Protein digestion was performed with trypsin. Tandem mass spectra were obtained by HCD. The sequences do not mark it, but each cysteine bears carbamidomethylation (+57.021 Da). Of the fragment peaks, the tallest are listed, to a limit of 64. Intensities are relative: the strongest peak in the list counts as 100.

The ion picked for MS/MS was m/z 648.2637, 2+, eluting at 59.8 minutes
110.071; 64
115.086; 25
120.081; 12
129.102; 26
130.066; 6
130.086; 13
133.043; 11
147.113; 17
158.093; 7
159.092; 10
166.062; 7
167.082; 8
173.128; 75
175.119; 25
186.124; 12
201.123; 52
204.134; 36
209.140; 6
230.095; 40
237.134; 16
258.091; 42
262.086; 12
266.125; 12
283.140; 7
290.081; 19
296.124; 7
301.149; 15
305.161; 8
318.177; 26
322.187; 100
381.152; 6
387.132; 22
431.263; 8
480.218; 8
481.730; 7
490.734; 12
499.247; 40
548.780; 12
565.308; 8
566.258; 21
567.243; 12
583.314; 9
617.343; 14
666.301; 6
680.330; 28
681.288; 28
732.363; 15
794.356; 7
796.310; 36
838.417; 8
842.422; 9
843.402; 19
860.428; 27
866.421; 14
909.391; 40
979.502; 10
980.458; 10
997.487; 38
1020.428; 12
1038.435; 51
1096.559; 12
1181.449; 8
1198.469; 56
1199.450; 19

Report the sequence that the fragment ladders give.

The precursor has m/z 648.2637 and charge 2+, which gives a neutral mass of 1294.513 Da.

y ladder, starting at 19.018 for water plus a proton, read from the C-terminus:
y1 175.119: +156.101 = R
y2 322.187: +147.068 = F
y4 566.258: +244.071 = possibly D + E, or M(+15.99) + P
y5 681.288: +115.030 = D
y6 796.310: +115.022 = D
y7 909.391: +113.081 = L/I
y8 1038.435: +129.044 = E
y9 1198.469: +160.034 = C(+57.02)
The whole peptide (MH+) lies 97.05 above the last y ion, matching P

b ions read from the N-terminal end; the starting point is a proton (1.007):
b2 258.091: +257.084 = possibly C(+57.02) + P, or E + Q
b3 387.132: +129.041 = E

Sequence with mass gaps: PCELDD[244.071 Da]FR. Mass does not tell L from I, so L stands for either.

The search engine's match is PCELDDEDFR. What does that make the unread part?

Gap 244.071 -> ED (244.070)
The whole peptide comes to 1294.514 Da, against 1294.513 measured.

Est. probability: 0.99
Peak annotations: 175.119 [y1]; 322.187 [y2]; 566.258 [y4]; 681.288 [y5]; 796.310 [y6]; 909.391 [y7]; 1038.435 [y8]; 1198.469 [y9]; 258.091 [b2]; 387.132 [b3]; 158.093 [y1-NH3]; 305.161 [y2-NH3]; 1020.428 [y8-H2O]; 1181.449 [y9-NH3]; 230.095 [a2]; 120.081 [imm(F)]; 133.043 [imm(C(cam))]